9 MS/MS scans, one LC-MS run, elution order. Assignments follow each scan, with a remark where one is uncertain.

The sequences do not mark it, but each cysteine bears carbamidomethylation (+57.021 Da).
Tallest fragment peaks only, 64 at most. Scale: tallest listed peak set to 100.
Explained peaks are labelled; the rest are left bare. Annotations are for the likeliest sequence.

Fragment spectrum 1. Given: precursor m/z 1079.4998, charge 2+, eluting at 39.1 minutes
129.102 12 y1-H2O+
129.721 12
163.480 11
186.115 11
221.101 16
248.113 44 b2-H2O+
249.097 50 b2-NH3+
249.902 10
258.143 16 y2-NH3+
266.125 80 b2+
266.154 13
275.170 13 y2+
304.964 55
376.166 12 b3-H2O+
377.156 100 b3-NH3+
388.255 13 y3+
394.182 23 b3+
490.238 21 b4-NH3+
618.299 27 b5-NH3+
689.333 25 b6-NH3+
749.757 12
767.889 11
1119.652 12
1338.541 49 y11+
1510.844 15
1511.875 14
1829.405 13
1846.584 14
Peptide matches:
  QHQIQAIGGCQQCEMLQK picked at isotope +1, 0.90
Bond coverage: 5 of 17; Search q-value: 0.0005; Taxon: Mus musculus

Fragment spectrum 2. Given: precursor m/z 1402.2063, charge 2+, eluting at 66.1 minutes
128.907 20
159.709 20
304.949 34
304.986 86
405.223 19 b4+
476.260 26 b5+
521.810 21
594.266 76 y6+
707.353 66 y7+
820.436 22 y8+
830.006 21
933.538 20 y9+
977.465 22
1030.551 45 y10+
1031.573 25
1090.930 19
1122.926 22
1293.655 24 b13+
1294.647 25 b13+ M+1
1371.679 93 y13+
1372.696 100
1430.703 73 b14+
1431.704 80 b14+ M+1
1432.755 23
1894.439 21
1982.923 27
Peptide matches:
  LPGHAGSINEVAFHPDEPIILSASSDK picked at isotope +2, 0.90
Bond coverage: 9 of 26; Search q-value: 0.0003; Taxon: Mus musculus

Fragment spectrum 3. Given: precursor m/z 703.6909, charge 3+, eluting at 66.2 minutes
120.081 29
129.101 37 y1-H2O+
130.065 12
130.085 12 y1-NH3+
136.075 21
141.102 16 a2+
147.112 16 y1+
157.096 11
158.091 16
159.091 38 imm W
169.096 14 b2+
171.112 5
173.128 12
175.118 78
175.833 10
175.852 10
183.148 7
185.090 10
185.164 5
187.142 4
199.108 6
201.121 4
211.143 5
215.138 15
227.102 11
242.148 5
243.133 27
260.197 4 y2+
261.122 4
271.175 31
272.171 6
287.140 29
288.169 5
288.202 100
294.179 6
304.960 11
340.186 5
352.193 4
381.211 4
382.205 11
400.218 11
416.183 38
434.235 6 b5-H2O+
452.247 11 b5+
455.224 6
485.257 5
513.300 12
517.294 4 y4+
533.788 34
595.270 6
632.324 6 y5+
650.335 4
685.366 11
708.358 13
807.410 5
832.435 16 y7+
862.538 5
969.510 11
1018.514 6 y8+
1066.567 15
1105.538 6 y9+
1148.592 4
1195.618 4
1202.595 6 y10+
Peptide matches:
  APPSVPTAGQPSWSLDEQLK picked at isotope +1, 0.99
Bond coverage: 10 of 19; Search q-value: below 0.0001; Taxon: Mus musculus

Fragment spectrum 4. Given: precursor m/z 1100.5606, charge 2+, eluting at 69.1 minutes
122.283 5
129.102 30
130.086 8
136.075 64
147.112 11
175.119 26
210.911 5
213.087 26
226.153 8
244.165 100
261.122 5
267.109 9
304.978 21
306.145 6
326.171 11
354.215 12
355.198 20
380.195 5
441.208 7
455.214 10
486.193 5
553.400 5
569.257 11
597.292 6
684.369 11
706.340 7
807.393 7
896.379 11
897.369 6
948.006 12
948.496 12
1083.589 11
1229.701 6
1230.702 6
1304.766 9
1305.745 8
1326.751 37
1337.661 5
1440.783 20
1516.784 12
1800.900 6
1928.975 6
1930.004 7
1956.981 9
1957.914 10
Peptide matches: unknown

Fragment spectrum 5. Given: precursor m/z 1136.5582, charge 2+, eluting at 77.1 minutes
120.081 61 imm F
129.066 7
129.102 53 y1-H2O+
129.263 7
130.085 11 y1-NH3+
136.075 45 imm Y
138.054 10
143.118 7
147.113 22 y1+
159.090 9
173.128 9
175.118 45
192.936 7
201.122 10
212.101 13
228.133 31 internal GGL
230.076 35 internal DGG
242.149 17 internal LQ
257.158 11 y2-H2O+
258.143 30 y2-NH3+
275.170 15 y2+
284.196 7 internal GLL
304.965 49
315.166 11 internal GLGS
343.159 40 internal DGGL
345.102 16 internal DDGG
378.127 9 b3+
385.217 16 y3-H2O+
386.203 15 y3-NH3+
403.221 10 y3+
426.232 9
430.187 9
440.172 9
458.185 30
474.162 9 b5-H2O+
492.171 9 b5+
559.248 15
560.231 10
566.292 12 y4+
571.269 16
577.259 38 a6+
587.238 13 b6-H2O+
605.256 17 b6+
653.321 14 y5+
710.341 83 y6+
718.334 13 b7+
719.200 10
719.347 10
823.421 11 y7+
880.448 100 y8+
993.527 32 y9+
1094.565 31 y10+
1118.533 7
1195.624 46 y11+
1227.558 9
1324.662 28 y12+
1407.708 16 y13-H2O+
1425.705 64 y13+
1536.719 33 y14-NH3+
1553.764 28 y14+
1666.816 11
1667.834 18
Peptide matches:
  FDDGGLLQTETTLGLGSYQQK picked at isotope +1, 0.99
Bond coverage: 17 of 20; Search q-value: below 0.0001; Taxon: Mus musculus

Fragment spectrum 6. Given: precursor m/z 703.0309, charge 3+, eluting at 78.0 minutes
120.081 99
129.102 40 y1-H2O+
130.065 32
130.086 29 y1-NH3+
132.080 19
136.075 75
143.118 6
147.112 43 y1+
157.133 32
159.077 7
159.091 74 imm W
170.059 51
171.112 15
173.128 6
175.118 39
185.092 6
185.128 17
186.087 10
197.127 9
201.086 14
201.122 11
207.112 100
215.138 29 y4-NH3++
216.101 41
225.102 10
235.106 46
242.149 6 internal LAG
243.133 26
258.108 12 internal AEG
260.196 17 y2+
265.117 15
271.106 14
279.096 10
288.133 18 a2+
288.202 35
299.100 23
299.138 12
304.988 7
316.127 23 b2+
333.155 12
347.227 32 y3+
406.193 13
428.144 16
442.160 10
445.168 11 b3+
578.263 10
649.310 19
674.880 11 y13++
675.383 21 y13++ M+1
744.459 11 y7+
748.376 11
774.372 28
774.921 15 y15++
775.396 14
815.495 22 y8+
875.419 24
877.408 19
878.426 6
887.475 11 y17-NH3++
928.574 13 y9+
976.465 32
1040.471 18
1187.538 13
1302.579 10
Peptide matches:
  WEELAEGPEHLAGQLVSLK picked at isotope +1, 0.99
Bond coverage: 10 of 18; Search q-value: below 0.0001; Taxon: Mus musculus

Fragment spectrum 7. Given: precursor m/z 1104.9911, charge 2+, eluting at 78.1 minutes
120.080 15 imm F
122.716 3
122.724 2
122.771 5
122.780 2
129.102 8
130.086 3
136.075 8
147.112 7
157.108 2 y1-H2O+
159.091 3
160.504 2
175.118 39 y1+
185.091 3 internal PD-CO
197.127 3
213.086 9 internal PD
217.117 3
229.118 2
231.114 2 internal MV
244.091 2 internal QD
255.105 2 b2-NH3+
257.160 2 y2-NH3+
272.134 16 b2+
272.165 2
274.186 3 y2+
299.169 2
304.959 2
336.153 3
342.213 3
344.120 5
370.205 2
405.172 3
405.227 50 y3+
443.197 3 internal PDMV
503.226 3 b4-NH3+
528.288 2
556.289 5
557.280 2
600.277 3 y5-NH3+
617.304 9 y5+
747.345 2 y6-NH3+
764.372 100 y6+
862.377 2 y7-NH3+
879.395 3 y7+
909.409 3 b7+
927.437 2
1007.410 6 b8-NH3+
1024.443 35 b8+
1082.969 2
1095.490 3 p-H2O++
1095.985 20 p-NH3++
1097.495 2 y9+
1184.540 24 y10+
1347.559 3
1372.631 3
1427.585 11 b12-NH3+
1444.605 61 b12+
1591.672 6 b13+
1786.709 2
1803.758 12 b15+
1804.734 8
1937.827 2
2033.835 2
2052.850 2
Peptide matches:
  RDFTFNQDSFADFPDMVR picked at isotope +1, 0.99
Bond coverage: 10 of 17; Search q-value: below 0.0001; Taxon: Mus musculus

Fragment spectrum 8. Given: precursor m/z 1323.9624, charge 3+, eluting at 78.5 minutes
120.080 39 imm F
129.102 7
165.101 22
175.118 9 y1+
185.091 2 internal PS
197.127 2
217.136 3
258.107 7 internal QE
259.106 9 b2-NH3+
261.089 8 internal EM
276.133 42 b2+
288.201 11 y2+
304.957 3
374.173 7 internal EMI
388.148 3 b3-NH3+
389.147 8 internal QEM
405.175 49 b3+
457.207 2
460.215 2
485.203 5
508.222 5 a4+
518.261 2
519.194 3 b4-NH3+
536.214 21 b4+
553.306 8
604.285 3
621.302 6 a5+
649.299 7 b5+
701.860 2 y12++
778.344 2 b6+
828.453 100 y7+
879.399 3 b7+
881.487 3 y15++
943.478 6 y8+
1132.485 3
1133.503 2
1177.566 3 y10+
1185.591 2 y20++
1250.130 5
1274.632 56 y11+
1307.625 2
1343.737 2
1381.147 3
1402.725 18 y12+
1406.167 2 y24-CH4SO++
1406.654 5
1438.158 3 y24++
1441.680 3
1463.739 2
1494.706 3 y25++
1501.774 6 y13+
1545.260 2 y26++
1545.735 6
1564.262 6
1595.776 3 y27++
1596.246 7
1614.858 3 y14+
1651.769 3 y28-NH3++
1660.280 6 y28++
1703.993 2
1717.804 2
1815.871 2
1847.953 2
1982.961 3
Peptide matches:
  FQEMIETTLDM(ox)DQVENHEFLVKPSFDPNLSELR picked at isotope +2, 0.90
  FQEMIETTLDM(ox)DQ(deam)VENHEFLVKPSFDPNLSELR picked at isotope +1, 0.05
Bond coverage: 19 of 32; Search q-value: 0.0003; Taxon: Mus musculus

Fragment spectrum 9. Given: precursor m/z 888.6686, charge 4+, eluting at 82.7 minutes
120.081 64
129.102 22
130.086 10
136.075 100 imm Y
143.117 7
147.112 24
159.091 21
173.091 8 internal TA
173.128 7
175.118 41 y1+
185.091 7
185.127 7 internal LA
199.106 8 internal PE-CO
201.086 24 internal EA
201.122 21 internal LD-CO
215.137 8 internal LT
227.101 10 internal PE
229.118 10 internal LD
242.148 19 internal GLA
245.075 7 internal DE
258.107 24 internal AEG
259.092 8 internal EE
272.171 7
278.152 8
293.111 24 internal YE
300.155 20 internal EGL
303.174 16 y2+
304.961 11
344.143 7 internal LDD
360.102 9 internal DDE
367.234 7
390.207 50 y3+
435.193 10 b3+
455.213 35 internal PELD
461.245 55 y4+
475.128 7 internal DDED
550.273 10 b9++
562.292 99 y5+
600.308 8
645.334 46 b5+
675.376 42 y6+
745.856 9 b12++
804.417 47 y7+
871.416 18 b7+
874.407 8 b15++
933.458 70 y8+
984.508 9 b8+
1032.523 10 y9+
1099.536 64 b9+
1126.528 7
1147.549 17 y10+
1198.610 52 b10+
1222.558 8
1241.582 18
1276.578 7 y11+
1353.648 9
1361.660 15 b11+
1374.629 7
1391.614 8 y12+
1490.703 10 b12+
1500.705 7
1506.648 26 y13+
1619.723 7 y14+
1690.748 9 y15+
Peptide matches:
  DYRPIPELDVYEAEGLALDDEDVEELTASQR picked at isotope +1, 0.99
Bond coverage: 24 of 30; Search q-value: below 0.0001; Taxon: Mus musculus

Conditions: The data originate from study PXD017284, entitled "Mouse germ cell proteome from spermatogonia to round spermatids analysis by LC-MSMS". The biological source of the sample is Mus musculus. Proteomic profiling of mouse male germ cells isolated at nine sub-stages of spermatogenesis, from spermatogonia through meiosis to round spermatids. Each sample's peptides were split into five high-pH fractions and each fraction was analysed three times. Recorded for this sample: material: male germ cells; fraction: fraction 2. Digestion protease: trypsin. The instrument in this experiment was Q Exactive HF; ions were fragmented by HCD.